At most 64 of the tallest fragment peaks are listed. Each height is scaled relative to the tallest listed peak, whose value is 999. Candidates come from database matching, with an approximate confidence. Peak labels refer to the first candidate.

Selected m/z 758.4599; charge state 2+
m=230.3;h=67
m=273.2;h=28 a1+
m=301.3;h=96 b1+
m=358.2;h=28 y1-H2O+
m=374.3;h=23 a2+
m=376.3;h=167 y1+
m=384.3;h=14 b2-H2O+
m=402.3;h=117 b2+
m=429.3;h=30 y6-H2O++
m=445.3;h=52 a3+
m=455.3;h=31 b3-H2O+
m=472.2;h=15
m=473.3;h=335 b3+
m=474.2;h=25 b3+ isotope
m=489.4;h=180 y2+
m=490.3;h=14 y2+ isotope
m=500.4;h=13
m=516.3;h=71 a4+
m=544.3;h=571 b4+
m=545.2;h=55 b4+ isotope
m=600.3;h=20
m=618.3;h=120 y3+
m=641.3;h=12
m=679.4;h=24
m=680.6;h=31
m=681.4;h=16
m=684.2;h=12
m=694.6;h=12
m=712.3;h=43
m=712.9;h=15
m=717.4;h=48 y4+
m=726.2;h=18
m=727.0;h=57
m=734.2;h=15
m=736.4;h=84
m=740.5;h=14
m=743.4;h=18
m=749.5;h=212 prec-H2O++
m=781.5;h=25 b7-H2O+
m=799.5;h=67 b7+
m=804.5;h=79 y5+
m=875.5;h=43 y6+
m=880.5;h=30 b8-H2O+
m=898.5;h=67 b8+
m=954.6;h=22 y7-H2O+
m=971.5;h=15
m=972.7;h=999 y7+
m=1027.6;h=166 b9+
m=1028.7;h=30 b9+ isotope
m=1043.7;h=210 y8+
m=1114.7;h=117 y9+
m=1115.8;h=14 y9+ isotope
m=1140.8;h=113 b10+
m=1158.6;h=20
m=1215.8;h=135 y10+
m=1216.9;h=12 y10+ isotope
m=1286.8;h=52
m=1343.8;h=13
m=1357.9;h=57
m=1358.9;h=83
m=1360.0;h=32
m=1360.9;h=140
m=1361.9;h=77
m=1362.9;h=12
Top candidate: [+229.1629]-ATAAPASVEIK[+229.1629]
Est. probability: 99%
Modified residues: a TMT 6/10/11-plex tag on the N-terminus and a TMT 6/10/11-plex tag on K11
Precursor error: -1.4 ppm
Share of listed intensity explained: 81%
Bonds covered: 10 of 10
Organism: Paratrimastix pyriformis
Residues whose order the peaks leave open: none

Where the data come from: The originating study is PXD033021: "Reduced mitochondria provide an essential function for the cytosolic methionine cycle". The sample analysed here came from Paratrimastix pyriformis. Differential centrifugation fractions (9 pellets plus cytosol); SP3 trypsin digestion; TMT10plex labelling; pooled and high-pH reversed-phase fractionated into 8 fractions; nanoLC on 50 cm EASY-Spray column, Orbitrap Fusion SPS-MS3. Sample conditions: material: cells; tmt channels: differential centrifugation subcellular fractions (LOPIT). The proteins underwent trypsin digestion. Mass spectrometer: Orbitrap Fusion. Fragmentation method: CID. The fragment scans are low resolution (about ±0.5 m/z).